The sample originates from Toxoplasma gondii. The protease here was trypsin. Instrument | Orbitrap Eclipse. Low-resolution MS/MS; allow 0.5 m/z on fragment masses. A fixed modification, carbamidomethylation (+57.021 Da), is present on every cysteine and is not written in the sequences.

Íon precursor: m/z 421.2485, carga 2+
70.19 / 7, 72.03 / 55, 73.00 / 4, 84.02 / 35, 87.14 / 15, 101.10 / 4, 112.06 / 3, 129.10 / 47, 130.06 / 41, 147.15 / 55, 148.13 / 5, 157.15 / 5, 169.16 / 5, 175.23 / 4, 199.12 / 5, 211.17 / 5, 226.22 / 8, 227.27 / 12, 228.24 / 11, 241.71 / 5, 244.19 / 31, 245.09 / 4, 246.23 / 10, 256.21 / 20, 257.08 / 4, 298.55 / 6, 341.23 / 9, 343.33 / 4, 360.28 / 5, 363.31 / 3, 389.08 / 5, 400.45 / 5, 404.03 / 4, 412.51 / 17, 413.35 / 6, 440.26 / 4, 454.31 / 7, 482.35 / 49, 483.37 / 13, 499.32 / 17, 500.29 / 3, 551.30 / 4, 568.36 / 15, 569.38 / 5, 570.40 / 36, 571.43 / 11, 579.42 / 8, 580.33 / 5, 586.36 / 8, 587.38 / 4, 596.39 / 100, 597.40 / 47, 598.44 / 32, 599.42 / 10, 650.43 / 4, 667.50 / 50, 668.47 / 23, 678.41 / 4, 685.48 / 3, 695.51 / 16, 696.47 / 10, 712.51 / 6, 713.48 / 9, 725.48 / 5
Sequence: SSAPRPVK
P(correct): 90%
Could also be: RVPENVK (prob. 5%)
More than one sequence is compatible with the scan.
Molecular formula: C36H64N12O11 | Mass error: +0.8 ppm | Backbone bonds with an ion: 3 of 7 | Species: Toxoplasma gondii
Fragment ions (first sequence):
m/z 70.19: imm P
m/z 72.03: imm V
m/z 129.10: y1-H2O
m/z 147.15: y1 or a2
m/z 157.15: b2-H2O
m/z 175.23: b2
m/z 246.23: y2 or b3
m/z 343.33: y3
m/z 412.51: parent-H2O++
m/z 499.32: b5 or y4
m/z 568.36: a6
m/z 579.42: y5-NH3 or b6-NH3
m/z 596.39: y5 or b6
m/z 650.43: y6-NH3
m/z 667.50: y6
m/z 668.47: y6 isotope
m/z 678.41: b7-NH3
m/z 695.51: b7